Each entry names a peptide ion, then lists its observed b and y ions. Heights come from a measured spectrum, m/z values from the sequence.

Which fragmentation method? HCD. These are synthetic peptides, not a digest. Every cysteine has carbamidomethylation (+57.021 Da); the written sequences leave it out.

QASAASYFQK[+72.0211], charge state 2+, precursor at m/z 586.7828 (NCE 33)
219.134 62 y_1
347.193 524 y_2
358.172 579 b_4
494.261 494 y_3
516.241 26 b_6
657.324 470 y_4
679.305 31 b_7
815.393 999 y_6

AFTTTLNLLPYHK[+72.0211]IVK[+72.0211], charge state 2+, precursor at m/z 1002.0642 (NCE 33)
110.071 400 Imm-H
219.113 594 b_2
219.134 999 y_1
318.202 795 y_2
320.160 302 b_3
431.286 38 y_3
522.256 45 b_5
631.403 121 y_4
635.340 64 b_6
749.383 73 b_7
768.461 493 y_5
862.467 257 b_8
931.525 73 y_6
975.551 55 b_9
1028.578 850 y_7
1141.662 352 y_8
1254.746 104 y_9
1368.789 249 y_10
1481.873 111 y_11
1572.842 83 b_13
1582.920 59 y_12
1685.926 61 b_14

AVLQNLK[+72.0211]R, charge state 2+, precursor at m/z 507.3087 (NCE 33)
171.113 465 b_2
175.119 238 y_1
284.197 67 b_3
365.714 34 y_5++
375.235 122 y_2
422.256 59 y_6++
488.319 132 y_3
602.362 856 y_4
730.421 819 y_5
843.505 999 y_6

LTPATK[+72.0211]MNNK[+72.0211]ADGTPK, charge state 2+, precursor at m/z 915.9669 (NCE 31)
147.113 316 y_1
215.139 185 b_2
244.166 983 y_2
312.192 46 b_3
345.213 57 y_3
383.229 49 b_4
402.235 187 y_4
484.277 21 b_5
517.262 316 y_5
588.299 286 y_6
622.321 6 b_10++
674.332 22 y_11++
684.393 49 b_6
715.353 81 b_12++
724.856 50 y_12++
788.415 177 y_7
794.388 57 b_14++
808.901 999 y_14++
859.425 135 y_15++
902.458 192 y_8
1016.501 426 y_9
1147.541 352 y_10
1347.657 258 y_11
1448.705 149 y_12
1519.742 118 y_13
1616.795 205 y_14

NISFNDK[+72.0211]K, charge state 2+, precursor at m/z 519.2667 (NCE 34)
147.113 33 y_1
228.134 172 b_2
315.166 23 b_3
347.229 386 y_2
362.187 7 y_5++
462.256 121 y_3
576.299 182 y_4
723.367 166 y_5
810.399 999 y_6
923.483 15 y_7